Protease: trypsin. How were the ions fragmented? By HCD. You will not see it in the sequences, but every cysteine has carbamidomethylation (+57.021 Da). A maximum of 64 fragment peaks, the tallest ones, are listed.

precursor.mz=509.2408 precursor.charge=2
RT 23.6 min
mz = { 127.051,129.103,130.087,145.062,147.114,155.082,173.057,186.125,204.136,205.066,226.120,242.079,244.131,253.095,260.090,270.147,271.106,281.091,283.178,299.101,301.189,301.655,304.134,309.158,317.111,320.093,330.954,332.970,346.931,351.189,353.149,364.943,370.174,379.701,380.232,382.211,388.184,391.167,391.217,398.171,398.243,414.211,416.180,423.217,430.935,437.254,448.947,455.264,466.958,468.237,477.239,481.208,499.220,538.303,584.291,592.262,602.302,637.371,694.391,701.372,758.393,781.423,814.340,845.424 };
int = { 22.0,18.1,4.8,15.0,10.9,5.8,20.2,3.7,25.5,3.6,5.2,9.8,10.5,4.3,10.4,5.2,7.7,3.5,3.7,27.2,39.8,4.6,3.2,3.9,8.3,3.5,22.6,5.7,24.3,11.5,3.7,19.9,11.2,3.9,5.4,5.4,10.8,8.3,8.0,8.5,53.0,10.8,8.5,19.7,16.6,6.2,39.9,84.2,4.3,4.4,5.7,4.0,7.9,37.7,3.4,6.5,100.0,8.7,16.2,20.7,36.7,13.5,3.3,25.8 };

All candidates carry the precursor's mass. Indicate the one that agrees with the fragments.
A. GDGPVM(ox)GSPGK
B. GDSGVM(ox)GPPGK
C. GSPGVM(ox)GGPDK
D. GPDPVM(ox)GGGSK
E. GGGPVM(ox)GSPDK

Best fit: B

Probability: 0.99
Labelled peaks: 129.103 -> y1-18, 130.087 -> y1-17, 145.062 -> a2, 147.114 -> y1, 155.082 -> internal-GP, 173.057 -> b2, 186.125 -> y2-18, 204.136 -> y2, 205.066 -> internal-M(ox)G, 226.120 -> internal-SGV-18, 242.079 -> b3-18, 244.131 -> internal-SGV, 260.090 -> b3, 283.178 -> y3-18, 299.101 -> b4-18, 301.189 -> y3, 301.655 -> y6^2, 304.134 -> internal-GVM(ox), 309.158 -> internal-GPPG, 317.111 -> b4, 351.189 -> y7^2, 379.701 -> y8^2, 380.232 -> y4-18, 388.184 -> a5, 391.167 -> internal-SGVM(ox), 391.217 -> y9-64^2, 398.171 -> b5-18, 398.243 -> y4, 414.211 -> y9-18^2, 416.180 -> b5, 423.217 -> y9^2, 455.264 -> y5, 477.239 -> precursor-64^2, 499.220 -> b6-64, 538.303 -> y6-64, 602.302 -> y6, 637.371 -> y7-64, 694.391 -> y8-64, 701.372 -> y7, 758.393 -> y8, 781.423 -> y9-64, 814.340 -> b9, 845.424 -> y9